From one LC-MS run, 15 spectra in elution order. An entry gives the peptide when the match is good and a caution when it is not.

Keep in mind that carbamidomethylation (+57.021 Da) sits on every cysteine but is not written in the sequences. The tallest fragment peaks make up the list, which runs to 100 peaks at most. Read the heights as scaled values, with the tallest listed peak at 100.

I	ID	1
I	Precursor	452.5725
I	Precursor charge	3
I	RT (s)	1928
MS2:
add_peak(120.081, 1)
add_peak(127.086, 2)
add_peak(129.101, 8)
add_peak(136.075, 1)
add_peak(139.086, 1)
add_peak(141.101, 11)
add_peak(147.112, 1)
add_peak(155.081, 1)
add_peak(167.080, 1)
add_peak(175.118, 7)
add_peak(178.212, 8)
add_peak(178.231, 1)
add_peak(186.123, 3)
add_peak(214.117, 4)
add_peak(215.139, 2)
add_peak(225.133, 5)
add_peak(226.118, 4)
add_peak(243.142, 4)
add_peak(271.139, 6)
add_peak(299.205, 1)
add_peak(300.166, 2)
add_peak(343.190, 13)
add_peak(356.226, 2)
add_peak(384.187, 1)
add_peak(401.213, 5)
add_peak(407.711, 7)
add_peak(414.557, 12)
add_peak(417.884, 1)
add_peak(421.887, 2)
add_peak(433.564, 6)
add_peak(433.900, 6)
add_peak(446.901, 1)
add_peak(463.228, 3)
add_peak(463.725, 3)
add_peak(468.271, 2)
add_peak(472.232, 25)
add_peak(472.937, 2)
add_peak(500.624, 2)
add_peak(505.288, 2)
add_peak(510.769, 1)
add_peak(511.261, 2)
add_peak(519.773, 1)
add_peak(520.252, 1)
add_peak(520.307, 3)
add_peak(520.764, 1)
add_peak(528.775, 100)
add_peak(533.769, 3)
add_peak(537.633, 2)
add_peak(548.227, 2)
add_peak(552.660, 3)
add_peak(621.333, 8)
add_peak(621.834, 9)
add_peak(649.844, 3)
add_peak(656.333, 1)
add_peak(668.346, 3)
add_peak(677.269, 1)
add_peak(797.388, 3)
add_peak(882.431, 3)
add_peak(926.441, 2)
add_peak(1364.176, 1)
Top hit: GK(+114.04)LEEQRPER
Confidence: 0.99
Other possibilities: none
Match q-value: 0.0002
Assigned peaks: 175.118 [y1] | 300.166 [b2] | 343.190 [y5^2+] | 356.226 [internal-K(+114.04)L] | 384.187 [y3-17] | 401.213 [y3] | 407.711 [y6^2+] | 433.564 [y9^3+] | 433.900 [y9^3+ isotope] | 446.901 [parent-17^3+] | 463.228 [y7-18^2+] | 472.232 [y7^2+] | 511.261 [internal-EQRP] | 519.773 [y8-18^2+] | 528.775 [y8^2+] | 649.844 [y9^2+] | 668.346 [y5-17] | 797.388 [y6-17]

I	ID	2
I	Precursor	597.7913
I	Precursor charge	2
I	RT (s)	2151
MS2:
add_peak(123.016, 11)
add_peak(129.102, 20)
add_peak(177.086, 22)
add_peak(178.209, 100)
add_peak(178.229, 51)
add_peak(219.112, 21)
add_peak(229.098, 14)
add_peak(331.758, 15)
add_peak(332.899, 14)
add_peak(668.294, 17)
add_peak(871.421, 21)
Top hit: GKEDAGK(+114.04)AFAS
Confidence: 0.55
Other possibilities: none
Assigned peaks: 177.086 [y2] | 871.421 [b8]

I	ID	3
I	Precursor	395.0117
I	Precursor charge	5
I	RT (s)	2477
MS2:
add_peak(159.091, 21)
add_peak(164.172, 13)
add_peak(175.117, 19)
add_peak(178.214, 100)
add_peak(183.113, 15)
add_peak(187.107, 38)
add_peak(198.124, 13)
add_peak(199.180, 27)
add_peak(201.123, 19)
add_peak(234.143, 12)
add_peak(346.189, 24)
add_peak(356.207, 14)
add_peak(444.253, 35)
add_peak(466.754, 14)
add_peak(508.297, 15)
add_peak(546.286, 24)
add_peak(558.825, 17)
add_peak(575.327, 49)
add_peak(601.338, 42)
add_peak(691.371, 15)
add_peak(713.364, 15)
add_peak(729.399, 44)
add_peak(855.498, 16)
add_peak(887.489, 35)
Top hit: NPDTQWITKPVHK(+114.04)HR
Confidence: 0.90
Other possibilities: none
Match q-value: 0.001
Assigned peaks: 159.091 [immonium W] | 175.117 [y1] | 346.189 [y4^2+] | 444.253 [y6^2+] | 508.297 [y7^2+] | 558.825 [y8^2+] | 691.371 [y4] | 887.489 [y6]

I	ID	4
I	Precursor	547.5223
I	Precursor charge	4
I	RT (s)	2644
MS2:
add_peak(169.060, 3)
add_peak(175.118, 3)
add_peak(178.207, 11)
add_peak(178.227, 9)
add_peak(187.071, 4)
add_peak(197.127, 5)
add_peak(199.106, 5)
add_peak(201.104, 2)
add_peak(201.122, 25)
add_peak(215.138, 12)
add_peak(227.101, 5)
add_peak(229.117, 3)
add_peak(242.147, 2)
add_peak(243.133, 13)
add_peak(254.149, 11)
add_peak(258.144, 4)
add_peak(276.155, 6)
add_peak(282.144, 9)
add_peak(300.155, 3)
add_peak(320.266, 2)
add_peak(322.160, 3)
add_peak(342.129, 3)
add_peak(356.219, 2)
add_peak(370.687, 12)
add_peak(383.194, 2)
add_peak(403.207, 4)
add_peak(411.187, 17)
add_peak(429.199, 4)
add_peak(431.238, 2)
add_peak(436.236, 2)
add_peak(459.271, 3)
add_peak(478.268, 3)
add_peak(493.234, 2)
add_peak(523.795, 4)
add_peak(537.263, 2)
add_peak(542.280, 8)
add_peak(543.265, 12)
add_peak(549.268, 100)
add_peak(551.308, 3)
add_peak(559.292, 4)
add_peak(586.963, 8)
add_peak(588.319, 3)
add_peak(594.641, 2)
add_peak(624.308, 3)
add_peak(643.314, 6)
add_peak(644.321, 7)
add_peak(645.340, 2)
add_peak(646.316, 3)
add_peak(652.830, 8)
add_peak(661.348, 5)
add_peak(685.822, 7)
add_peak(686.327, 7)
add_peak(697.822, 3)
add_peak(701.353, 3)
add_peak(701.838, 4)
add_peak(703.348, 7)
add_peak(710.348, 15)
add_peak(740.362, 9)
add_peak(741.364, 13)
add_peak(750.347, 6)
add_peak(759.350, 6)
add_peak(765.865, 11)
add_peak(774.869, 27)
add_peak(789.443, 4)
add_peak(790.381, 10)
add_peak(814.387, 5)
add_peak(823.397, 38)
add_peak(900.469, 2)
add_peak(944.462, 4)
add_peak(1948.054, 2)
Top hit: EGLELPEDEEEKKKQEEK
Confidence: 0.99
Other possibilities: none
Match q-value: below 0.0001
Assigned peaks: 169.060 [b2-18] | 187.071 [b2] | 199.106 [internal-PE-28] | 215.138 [internal-LE-28] | 227.101 [internal-PE] | 243.133 [internal-LE] | 258.144 [y2-18] | 276.155 [y2] | 282.144 [b3-18] | 300.155 [b3] | 342.129 [internal-PED] | 356.219 [internal-LEL] | 411.187 [b4-18] | 429.199 [b4] | 459.271 [y7^2+] | 523.795 [y8^2+] | 542.280 [b5] | 543.265 [parent-17^4+] | 549.268 [y13^3+] | 586.963 [y14^3+] | 588.319 [y9^2+] | 644.321 [y5-17] | 652.830 [y10^2+] | 661.348 [y5] | 701.353 [y11-18^2+] | 701.838 [y11-17^2+] | 710.348 [y11^2+] | 765.865 [y12-18^2+] | 774.869 [y12^2+] | 789.443 [y6] | 814.387 [y13-18^2+] | 823.397 [y13^2+] | 944.462 [y15^2+]

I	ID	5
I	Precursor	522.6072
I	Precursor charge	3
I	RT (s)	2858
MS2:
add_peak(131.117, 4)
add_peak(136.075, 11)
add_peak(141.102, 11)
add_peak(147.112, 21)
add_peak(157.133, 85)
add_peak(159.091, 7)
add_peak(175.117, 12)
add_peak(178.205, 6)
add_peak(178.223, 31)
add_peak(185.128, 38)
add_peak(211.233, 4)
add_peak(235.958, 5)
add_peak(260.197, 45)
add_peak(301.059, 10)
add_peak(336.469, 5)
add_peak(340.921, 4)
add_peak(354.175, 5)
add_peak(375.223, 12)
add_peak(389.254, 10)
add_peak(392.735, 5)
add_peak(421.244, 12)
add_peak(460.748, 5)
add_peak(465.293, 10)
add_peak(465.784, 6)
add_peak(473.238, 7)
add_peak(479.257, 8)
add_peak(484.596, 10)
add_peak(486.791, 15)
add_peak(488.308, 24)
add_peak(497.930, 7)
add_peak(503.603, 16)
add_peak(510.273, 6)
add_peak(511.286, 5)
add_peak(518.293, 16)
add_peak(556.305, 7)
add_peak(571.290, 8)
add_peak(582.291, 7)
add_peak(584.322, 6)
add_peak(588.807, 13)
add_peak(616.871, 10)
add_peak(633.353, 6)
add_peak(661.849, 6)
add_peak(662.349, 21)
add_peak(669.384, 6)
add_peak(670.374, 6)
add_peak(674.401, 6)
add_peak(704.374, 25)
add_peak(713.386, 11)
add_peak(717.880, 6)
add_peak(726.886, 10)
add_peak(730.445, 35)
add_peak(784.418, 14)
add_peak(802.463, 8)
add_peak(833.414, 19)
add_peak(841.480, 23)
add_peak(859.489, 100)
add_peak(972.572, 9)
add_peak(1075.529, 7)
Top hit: K(+114.04)FTNKEWETIR
Confidence: 0.90
Other possibilities: none
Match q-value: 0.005
Assigned peaks: 159.091 [immonium W] | 175.117 [y1] | 389.254 [y3] | 518.293 [y4] | 588.807 [y9^2+] | 662.349 [y10^2+] | 704.374 [y5] | 833.414 [y6]

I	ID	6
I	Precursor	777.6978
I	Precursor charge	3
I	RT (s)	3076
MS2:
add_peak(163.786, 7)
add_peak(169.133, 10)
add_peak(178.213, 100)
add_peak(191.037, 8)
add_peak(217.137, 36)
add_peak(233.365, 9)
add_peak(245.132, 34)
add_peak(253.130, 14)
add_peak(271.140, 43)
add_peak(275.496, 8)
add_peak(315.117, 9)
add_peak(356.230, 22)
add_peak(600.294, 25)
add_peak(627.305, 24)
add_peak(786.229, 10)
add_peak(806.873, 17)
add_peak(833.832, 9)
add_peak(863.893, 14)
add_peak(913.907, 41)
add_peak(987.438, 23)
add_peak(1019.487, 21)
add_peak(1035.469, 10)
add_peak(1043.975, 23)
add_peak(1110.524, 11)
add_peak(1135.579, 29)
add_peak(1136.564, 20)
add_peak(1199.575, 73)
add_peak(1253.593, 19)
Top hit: IMLFTNEDNPHGNDSAK(+114.04)ASR
Confidence: 0.90
Other possibilities: none
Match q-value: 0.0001
Assigned peaks: 217.137 [a2] | 245.132 [b2] | 627.305 [y11^2+] | 913.907 [y16^2+] | 987.438 [y17^2+] | 1019.487 [y9] | 1035.469 [b18^2+] | 1043.975 [y18^2+] | 1253.593 [y11]

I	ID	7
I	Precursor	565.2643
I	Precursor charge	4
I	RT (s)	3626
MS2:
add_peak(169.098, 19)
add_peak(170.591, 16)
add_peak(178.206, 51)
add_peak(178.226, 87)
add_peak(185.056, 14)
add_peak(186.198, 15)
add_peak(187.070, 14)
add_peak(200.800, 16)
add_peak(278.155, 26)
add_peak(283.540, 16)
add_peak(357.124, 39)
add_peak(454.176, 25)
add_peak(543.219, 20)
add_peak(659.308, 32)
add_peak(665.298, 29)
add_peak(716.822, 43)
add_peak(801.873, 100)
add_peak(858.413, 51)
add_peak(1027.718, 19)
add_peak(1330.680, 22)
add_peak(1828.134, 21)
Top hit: EMNPALGIDCLHK(+114.04)GTNDMK
Confidence: 0.90
Other possibilities: none
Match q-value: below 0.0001
Assigned peaks: 169.098 [internal-PA] | 278.155 [y2] | 357.124 [b3-18] | 454.176 [b4-18] | 543.219 [b5] | 659.308 [y10^2+] | 665.298 [y6] | 716.822 [y11^2+] | 801.873 [y13^2+] | 858.413 [y14^2+]

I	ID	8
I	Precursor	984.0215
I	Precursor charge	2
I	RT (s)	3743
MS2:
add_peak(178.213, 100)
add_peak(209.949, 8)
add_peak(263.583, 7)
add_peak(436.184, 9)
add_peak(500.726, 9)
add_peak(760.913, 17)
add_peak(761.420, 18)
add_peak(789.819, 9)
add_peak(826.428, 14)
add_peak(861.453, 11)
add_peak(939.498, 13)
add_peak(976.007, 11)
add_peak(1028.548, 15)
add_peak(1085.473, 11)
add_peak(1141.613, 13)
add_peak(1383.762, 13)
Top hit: VFAEHK(+114.04)ISYSGQFLVK
Confidence: 0.90
Other possibilities: none
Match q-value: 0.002
Assigned peaks: 436.184 [internal-YSGQ] | 760.913 [y12^2+] | 761.420 [y7-17] | 826.428 [b6] | 861.453 [b14^2+] | 939.498 [b7] | 1028.548 [y9] | 1141.613 [y10] | 1383.762 [y11]

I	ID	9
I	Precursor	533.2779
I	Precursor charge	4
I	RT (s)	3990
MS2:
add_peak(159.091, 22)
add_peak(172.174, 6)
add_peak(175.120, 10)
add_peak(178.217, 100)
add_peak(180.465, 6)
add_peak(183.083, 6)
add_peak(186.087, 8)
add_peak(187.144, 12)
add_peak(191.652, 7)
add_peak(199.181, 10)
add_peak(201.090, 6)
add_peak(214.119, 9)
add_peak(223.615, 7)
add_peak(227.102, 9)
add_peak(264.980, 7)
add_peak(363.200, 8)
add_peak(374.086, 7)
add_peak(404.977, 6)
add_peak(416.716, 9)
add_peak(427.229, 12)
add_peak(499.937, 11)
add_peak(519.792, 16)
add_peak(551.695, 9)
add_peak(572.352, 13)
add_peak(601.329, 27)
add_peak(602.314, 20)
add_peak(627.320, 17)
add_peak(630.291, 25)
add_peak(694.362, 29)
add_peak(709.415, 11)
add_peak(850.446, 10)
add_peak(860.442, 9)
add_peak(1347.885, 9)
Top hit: HTLDYIWYSK(+114.04)HALNVR
Confidence: 0.90
Other possibilities: none
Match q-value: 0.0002
Assigned peaks: 159.091 [immonium W] | 175.120 [y1] | 519.792 [y8^2+] | 572.352 [y5] | 601.329 [y9^2+] | 630.291 [b5] | 694.362 [y10^2+] | 709.415 [y6]

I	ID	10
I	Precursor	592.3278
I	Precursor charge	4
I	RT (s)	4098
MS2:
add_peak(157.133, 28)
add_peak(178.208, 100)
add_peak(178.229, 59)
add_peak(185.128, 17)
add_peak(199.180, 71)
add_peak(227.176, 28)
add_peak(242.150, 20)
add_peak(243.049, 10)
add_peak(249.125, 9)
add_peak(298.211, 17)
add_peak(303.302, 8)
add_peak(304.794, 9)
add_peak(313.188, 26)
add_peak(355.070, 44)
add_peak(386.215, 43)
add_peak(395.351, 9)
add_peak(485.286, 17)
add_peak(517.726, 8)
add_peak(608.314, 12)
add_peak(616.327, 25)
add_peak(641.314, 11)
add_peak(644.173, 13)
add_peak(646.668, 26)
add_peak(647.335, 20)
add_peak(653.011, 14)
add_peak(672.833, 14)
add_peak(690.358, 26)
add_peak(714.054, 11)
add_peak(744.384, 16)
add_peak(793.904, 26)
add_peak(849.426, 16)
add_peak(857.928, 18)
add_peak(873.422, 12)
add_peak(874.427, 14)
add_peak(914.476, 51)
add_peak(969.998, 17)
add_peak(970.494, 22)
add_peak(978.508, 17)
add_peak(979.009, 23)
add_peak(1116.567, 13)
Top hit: LLALQLQK(+114.04)EVDKEQMVPNR
Confidence: 0.99
Other possibilities: none
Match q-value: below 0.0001
Assigned peaks: 157.133 [internal-LA-28] | 185.128 [internal-LA] | 199.180 [a2] | 227.176 [b2] | 242.150 [internal-LQ] | 298.211 [b3] | 313.188 [internal-ALQ] | 386.215 [y3] | 485.286 [y4] | 608.314 [y10^2+] | 616.327 [y5] | 672.833 [y11^2+] | 690.358 [y16^3+] | 714.054 [y17^3+] | 744.384 [y6] | 793.904 [y12^2+] | 849.426 [y13-17^2+] | 857.928 [y13^2+] | 873.422 [y7] | 914.476 [y14^2+] | 969.998 [y15-17^2+] | 970.494 [y15-17^2+ isotope] | 978.508 [y15^2+] | 979.009 [y15^2+ isotope] | 1116.567 [y9]

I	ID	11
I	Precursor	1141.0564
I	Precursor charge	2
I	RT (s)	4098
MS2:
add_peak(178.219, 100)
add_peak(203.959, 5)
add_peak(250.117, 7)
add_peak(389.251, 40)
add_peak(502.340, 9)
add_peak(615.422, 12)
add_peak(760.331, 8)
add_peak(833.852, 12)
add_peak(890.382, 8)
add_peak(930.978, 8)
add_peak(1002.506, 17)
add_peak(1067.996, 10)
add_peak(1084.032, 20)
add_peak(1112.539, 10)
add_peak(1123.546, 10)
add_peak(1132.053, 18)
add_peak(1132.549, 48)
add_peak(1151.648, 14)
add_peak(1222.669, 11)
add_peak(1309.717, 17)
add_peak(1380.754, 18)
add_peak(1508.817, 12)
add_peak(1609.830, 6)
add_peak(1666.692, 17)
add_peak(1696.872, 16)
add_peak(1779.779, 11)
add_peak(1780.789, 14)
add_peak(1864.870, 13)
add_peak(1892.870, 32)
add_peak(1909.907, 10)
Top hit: DVPFSAMYWYNYEILK(+114.04)K
Confidence: 0.65
Other possibilities: DVPFSAMYWYNYEILKK(+114.04) (confidence 0.20)
Assigned peaks for the first candidate: 389.251 [y2] | 502.340 [y3] | 615.422 [y4] | 1067.996 [b16^2+] | 1132.053 [parent-18^2+] | 1132.549 [parent-17^2+] | 1666.692 [b13] | 1779.779 [b14] | 1780.789 [b14 isotope] | 1864.870 [a15] | 1892.870 [b15]

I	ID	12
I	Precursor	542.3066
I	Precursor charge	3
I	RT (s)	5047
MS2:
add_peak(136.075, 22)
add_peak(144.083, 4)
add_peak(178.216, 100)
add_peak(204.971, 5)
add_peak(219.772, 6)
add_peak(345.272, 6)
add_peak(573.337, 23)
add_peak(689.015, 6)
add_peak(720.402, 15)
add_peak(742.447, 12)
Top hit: LK(+114.04)TITAYFGDLIR
Confidence: 0.90
Other possibilities: none
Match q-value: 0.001
Assigned peaks: 136.075 [immonium Y] | 573.337 [y5] | 720.402 [y6] | 742.447 [b6]

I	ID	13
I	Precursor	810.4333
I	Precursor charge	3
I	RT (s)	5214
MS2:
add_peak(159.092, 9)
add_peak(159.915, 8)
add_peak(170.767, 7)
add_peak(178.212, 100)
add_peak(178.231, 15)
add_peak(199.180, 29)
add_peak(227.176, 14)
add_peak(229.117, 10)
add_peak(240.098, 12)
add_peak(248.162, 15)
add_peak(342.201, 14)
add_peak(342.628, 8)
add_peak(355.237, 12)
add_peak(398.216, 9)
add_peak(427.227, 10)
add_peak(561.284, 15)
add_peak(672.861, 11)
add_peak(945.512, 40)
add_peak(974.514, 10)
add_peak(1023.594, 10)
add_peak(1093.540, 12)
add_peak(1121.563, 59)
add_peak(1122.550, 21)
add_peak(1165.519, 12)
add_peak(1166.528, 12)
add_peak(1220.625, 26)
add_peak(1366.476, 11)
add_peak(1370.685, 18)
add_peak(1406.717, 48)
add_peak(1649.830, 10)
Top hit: LIQQVAQEIWVCEK(+114.04)QTITK
Confidence: 0.90
Other possibilities: none
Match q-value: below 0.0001
Assigned peaks: 159.092 [immonium W] | 199.180 [a2] | 227.176 [b2] | 248.162 [y2] | 355.237 [b3] | 561.284 [y8^2+] | 1023.594 [b9] | 1093.540 [y17-17^2+] | 1121.563 [y8] | 1220.625 [y9] | 1406.717 [y10]

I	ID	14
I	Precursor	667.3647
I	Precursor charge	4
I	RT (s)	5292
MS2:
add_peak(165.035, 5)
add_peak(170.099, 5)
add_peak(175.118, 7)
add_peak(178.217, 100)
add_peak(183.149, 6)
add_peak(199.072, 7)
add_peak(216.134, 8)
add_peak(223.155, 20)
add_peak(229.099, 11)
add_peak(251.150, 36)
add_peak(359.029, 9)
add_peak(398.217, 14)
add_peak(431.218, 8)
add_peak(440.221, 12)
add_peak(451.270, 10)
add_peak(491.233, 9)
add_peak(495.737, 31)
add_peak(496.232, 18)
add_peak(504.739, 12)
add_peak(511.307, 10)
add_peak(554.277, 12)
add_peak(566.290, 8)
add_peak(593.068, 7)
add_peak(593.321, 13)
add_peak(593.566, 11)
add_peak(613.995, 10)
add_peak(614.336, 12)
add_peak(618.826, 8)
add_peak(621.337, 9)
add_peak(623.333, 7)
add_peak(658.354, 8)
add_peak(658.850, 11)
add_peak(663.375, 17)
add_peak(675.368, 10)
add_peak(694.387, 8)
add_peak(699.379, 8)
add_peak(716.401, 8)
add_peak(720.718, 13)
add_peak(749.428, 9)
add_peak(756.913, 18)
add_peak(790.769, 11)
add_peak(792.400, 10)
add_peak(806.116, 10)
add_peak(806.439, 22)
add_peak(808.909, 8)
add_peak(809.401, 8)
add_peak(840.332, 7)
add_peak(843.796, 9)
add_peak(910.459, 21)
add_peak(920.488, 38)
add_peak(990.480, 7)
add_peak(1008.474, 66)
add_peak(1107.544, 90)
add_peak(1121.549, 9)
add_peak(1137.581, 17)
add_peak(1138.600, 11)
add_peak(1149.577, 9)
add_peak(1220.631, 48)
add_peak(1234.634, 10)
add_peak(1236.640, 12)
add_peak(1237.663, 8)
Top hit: HLFLTSKPMVYLVNLSEKDYIR
Confidence: 0.99
Other possibilities: none
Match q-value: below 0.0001
Assigned peaks: 175.118 [y1] | 223.155 [a2] | 251.150 [b2] | 398.217 [b3] | 451.270 [y3] | 491.233 [internal-PMVY] | 511.307 [b4] | 566.290 [y4] | 613.995 [y15^3+] | 618.826 [y10^2+] | 658.354 [b17^3+] | 675.368 [y11^2+] | 694.387 [y5] | 699.379 [b6] | 756.913 [y12^2+] | 806.116 [y20^3+] | 806.439 [y13^2+] | 843.796 [y21^3+] | 910.459 [y7] | 920.488 [y15^2+] | 1137.581 [y9] | 1236.640 [y10] | 1237.663 [b21-18^2+]

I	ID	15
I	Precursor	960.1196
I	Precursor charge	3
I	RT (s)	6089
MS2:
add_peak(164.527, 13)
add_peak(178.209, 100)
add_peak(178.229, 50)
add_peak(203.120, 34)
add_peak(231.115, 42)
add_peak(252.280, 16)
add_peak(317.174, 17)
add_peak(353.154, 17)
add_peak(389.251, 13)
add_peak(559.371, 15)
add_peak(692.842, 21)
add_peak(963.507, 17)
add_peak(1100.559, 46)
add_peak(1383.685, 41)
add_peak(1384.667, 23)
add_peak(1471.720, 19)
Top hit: MVMPSWFDLMGLSPDAPEDEAGIK(+114.04)K
Confidence: 0.55
Other possibilities: none
Assigned peaks: 203.120 [a2] | 231.115 [b2] | 389.251 [y2] | 1100.559 [y9] | 1383.685 [y12]

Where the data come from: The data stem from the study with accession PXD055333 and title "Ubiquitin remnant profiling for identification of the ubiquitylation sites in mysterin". The sample analysed here came from Homo sapiens. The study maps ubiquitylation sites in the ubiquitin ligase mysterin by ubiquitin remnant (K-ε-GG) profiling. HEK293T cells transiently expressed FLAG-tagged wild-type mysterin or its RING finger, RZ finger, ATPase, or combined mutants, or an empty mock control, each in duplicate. Conditions of this sample: strain: HEK293T; material: cells; genotype: mysterin RZ finger mutant (H4509A) overexpression; extract: K-ε-GG ubiquitin remnant peptide enrichment. Proteolysis: trypsin. Instrument and fragmentation method: Orbitrap Fusion Lumos, HCD.